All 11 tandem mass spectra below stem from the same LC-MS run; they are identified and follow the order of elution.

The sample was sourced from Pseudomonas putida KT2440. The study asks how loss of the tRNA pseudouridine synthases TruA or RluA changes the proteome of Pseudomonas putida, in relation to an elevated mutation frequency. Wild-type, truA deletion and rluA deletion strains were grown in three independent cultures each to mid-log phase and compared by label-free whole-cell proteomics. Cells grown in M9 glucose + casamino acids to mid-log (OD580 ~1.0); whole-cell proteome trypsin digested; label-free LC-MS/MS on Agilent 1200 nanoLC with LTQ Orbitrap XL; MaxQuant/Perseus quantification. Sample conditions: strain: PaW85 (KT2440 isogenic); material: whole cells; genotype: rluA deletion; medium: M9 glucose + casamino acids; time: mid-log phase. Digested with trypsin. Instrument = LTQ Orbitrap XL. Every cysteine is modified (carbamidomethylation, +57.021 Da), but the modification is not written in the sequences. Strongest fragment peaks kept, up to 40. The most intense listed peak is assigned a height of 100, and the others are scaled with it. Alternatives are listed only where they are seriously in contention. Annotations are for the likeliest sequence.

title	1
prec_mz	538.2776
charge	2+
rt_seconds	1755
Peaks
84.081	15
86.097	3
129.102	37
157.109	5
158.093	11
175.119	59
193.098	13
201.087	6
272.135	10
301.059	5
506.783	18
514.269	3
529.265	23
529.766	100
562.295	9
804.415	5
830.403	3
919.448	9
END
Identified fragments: y1 (175.119); y5 (562.295); y7 (804.415); y8 (919.448); b2 (272.135); b4 (514.269); b7 (830.403); y1-H2O (157.109); y1-NH3 (158.093); precursor-NH3^2 (529.766); imm. L/I (86.097)
Best match: RDIESTQAR
Confidence: 0.99
Lower-ranked matches: none close
Modified residues: none | Explained intensity: 65% | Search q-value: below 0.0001 | Species: Pseudomonas putida

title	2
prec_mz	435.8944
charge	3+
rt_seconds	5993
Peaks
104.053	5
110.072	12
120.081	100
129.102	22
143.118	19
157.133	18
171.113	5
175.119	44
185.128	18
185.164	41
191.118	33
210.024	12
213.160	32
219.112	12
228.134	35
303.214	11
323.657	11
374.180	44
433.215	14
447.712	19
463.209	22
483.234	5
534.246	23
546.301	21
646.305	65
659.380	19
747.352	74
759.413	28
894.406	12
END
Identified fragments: y1 (175.119); y6 (646.305); y6^2 (323.657); y7 (747.352); y7^2 (374.180); y8^2 (447.712); y9^2 (483.234); b3 (228.134); int IA-CO (157.133); int IA (185.128); int VI-CO (185.164); int AF-CO (191.118); int VI (213.160); int AF (219.112); imm. H (110.072); imm. F (120.081)
Best match: AGVIAFTGGYHGR
Confidence: 0.99
Lower-ranked matches: none close
Modified residues: none | Explained intensity: 72% | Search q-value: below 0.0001 | Species: Pseudomonas putida

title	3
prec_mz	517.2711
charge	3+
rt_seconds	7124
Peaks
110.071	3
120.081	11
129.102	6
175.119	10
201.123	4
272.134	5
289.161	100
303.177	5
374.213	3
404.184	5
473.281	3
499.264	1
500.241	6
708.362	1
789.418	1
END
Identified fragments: y1 (175.119); y2 (303.177); y3 (374.213); y4 (473.281); y7 (789.418); a2 (201.123); imm. F (120.081)
Best match: LDGTQVFSTQVAQR
Confidence: 0.90
Lower-ranked matches: none close
Modified residues: none | Explained intensity: 23% | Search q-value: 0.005 | Species: Pseudomonas putida

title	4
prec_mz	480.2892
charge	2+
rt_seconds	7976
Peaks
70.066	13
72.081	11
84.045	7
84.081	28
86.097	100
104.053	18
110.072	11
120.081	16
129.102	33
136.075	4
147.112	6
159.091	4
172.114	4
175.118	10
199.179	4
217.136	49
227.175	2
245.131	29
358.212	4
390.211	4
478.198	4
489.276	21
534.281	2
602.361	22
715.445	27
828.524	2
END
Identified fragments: y1 (175.118); y3 (390.211); y4 (489.276); y5 (602.361); y6 (715.445); y7 (828.524); b2 (245.131); b3 (358.212); a2 (217.136); int LL-CO (199.179); int LL (227.175); imm. V (72.081); imm. L/I (86.097); imm. M (104.053)
Best match: MLLLVTNR
Confidence: 0.99
Lower-ranked matches: none close
Modified residues: none | Explained intensity: 70% | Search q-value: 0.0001 | Species: Pseudomonas putida

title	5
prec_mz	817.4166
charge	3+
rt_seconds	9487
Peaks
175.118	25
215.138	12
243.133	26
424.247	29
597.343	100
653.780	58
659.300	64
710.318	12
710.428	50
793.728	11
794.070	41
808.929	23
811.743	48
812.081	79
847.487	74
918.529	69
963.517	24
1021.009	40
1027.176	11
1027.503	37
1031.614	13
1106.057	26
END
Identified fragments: y1 (175.118); y5 (597.343); y6 (710.428); y7 (847.487); y7^2 (424.247); y8 (918.529); y9 (1031.614); y17^2 (963.517); b12^2 (653.780); b13^2 (710.318); precursor-NH3^3 (811.743); int EL-CO (215.138); int EL (243.133); precursor-NH3^3+i (812.081)
Best match: APNNQHCAQVGELLAHIHLATR
Confidence: 0.90
Lower-ranked matches: none close
Modified residues: only the fixed ones | Explained intensity: 71% | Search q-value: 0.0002 | Species: Pseudomonas putida

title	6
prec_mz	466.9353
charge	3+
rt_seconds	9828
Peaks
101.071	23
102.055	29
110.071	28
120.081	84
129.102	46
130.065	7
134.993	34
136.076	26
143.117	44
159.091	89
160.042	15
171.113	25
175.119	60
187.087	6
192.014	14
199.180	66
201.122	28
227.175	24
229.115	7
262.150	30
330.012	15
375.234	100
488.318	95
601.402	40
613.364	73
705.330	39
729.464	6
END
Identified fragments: y1 (175.119); y2 (262.150); y3 (375.234); y4 (488.318); y5 (601.402); y6 (729.464); b2 (227.175); a2 (199.180); imm. Q (101.071); imm. E (102.055)
Best match: LLAADGEQLLLSR
Confidence: 0.99
Lower-ranked matches: none close
Modified residues: none | Explained intensity: 45% | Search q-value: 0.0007 | Species: Pseudomonas putida

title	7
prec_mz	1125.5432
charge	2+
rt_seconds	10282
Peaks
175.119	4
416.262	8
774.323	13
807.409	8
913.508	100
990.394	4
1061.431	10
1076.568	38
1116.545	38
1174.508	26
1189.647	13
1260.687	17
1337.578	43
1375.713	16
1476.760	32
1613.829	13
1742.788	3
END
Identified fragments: y1 (175.119); y4 (416.262); y9 (913.508); y10 (1076.568); y11 (1189.647); y12 (1260.687); y13 (1375.713); y14 (1476.760); y15 (1613.829); y15^2 (807.409); b7 (774.323); b9 (990.394); b10 (1061.431); b11 (1174.508); b12 (1337.578); precursor-H2O^2 (1116.545)
Best match: MTFAGEHTDALYPGTLEGALR
Confidence: 0.90
Lower-ranked matches: none close
Modified residues: none | Explained intensity: 99% | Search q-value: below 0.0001 | Species: Pseudomonas putida

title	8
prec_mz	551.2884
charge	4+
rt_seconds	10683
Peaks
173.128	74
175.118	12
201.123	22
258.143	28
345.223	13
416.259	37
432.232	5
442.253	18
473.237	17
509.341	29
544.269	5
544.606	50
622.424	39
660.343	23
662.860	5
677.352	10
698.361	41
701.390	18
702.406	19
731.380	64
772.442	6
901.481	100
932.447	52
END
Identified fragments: y1 (175.118); y3 (345.223); y4 (416.259); y7 (701.390); y9 (901.481); b6 (473.237); b7 (544.269)
Best match: AGATTAAGSTITQAVEAGDLAVAR
Confidence: 0.90
Lower-ranked matches: none close
Modified residues: none | Explained intensity: 29% | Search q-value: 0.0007 | Species: Pseudomonas putida

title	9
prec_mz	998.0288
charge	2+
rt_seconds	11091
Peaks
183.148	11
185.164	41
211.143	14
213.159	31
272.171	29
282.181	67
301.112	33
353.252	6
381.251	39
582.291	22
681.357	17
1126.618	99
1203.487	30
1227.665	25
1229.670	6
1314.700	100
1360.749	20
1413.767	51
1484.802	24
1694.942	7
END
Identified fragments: y10 (1126.618); y11 (1227.665); y12 (1314.700); y13 (1413.767); y14 (1484.802); y16 (1694.942); b3 (301.112); b6 (582.291); b7 (681.357); int PL-CO (183.148); int PL (211.143); int PLA (282.181); int PLAV (381.251)
Best match: NGEPLAVSTPVTTLWANPK
Confidence: 0.90
Lower-ranked matches: none close
Modified residues: none | Explained intensity: 76% | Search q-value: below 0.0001 | Species: Pseudomonas putida

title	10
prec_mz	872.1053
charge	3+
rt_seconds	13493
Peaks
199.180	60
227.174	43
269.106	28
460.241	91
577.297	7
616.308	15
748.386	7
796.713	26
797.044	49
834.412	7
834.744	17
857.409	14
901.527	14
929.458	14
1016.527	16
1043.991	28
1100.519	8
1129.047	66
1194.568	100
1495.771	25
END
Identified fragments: y9 (1016.527); y10^2 (577.297); y16^2 (929.458); y18^2 (1043.991); y19^2 (1100.519); y20^2 (1129.047); y21^2 (1194.568); y21^3 (796.713); y22^3 (834.412); b2 (227.174); b15^2 (857.409); a2 (199.180); y21^3+i (797.044); y22^3+i (834.744)
Best match: ILMGLNDSNREAFHDLVNALERS
Confidence: 0.90
Lower-ranked matches: none close
Modified residues: none | Explained intensity: 72% | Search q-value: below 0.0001 | Species: Pseudomonas putida

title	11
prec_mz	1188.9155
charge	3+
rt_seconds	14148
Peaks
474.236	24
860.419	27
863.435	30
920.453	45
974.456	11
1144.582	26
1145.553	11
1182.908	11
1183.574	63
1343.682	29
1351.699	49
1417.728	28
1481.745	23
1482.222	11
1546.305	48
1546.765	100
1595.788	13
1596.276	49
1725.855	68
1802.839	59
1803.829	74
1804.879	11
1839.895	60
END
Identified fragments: y8 (860.419); y9 (974.456); y11 (1144.582); y13 (1343.682); y26^2 (1351.699); y28^2 (1481.745); y30^2 (1595.788); b4 (474.236); b15 (1725.855); b15^2 (863.435); b16 (1839.895); b16^2 (920.453); precursor-H2O^3 (1182.908)
Best match: DKMVEEMGLELITHVNPEGVAQGINPFTHGSSK
Confidence: 0.90
Lower-ranked matches: none close
Modified residues: none | Explained intensity: 48% | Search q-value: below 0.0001 | Species: Pseudomonas putida